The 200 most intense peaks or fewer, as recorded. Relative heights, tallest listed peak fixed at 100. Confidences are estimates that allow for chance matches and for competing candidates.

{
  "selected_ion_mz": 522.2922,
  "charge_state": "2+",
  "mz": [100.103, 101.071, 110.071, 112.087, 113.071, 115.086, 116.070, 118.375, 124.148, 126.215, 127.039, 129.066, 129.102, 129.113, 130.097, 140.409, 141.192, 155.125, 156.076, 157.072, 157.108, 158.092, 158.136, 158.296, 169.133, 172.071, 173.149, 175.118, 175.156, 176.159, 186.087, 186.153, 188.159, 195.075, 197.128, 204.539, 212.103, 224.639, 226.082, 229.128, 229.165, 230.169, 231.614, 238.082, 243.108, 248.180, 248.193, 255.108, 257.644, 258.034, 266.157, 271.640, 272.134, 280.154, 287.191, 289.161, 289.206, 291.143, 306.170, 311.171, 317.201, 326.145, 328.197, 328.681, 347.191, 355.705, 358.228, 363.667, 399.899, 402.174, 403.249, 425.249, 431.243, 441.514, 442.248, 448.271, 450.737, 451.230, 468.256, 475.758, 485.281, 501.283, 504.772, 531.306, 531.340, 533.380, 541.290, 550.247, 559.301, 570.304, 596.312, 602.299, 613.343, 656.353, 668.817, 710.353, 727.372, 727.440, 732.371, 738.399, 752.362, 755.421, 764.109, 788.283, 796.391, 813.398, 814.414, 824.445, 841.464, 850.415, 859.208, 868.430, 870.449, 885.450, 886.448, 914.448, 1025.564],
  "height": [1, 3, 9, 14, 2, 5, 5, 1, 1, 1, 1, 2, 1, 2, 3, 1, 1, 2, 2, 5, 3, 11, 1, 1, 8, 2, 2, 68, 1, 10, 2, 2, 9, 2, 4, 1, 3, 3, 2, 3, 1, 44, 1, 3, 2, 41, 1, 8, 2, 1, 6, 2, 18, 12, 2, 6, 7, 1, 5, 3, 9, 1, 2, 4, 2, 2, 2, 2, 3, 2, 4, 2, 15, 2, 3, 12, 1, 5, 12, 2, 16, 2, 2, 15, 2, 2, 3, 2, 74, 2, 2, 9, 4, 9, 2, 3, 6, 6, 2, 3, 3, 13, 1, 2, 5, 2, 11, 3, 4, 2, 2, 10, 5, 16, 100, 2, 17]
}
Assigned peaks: 101.071 (immonium Q) | 112.087 (immonium R-NH3) | 129.113 (immonium R) | 157.108 (y1-H2O) | 158.092 (y1-NH3) | 175.118 (y1) | 230.169 (cleaved tag) | 272.134 (y2-NH3) | 289.161 (y2) | 289.206 (a1) | 311.171 (internal-PVN) | 317.201 (b1) | 403.249 (a2) | 431.243 (b2) | 468.256 (y4-NH3) | 485.281 (y4) | 531.306 (a3) | 541.290 (b3-H2O) | 559.301 (b3) | 596.312 (y5-NH3) | 613.343 (y5) | 656.353 (b4) | 710.353 (y6-NH3) | 738.399 (b5-NH3) | 755.421 (b5)
Top hit: (+229.16)-SNQPVNR
Confidence: high, 99%
Chemical formula: C40[13C]4H75N14[15N]O14 | Theoretical neutral mass: 1042.5722 Da | Mass error: -2.3 ppm

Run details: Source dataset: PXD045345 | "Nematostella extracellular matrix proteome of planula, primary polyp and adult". The sample comes from Nematostella vectensis. Sample conditions: material: decellularized mesoglea (extracellular matrix). Proteins were proteolysed with trypsin. The mass spectrometer used for acquisition was Q Exactive.